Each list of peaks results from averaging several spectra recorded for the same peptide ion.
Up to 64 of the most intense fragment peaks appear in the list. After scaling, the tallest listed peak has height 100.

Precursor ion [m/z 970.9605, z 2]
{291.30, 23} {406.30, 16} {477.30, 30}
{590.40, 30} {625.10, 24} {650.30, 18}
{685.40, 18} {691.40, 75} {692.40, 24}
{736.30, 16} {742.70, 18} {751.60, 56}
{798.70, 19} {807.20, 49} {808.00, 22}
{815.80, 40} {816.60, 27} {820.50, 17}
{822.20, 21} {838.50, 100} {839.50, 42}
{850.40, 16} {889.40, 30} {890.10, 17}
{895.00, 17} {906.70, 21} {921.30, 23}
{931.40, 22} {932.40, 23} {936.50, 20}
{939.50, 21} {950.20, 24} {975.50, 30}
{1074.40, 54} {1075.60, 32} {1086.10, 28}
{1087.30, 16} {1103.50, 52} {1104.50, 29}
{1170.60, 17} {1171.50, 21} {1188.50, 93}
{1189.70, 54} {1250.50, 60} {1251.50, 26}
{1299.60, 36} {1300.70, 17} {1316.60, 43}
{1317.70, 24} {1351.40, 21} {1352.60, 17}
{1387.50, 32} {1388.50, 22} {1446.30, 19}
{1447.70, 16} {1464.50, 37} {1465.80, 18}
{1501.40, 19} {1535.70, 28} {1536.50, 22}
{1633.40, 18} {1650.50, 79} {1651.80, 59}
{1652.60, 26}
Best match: YFENAQNVHFTLADGSK, 0.99
Mods: none
Matched intensity: 67%
From protein: Uncharacterized oxidoreductase C26F1.07 (SPAC26F1.07, Q10494)
Taxon: Schizosaccharomyces pombe
Peak labels:
291.30 → y3
406.30 → y4
477.30 → y5
590.40 → y6
625.10 → b5
691.40 → y7
692.40 → y7+i
736.30 → b6-NH3
751.60 → y14^2
815.80 → y15^2
838.50 → y8
839.50 → y8+i
850.40 → b7-NH3
889.40 → y16^2
975.50 → y9
1074.40 → y10
1075.60 → y10+i
1103.50 → b9
1104.50 → b9+i
1170.60 → y11-H2O
1171.50 → y11-NH3
1188.50 → y11
1189.70 → y11+i
1250.50 → b10
1251.50 → b10+i
1316.60 → y12
1317.70 → y12+i
1351.40 → b11
1352.60 → b11+i
1387.50 → y13
1388.50 → y13+i
1447.70 → b12-NH3
1464.50 → b12
1535.70 → b13
1536.50 → b13+i
1650.50 → b14

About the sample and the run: The sample was prepared from Schizosaccharomyces pombe. Ion dissociation was performed by CID. Fragment masses are of low resolution, good to about 0.5 m/z.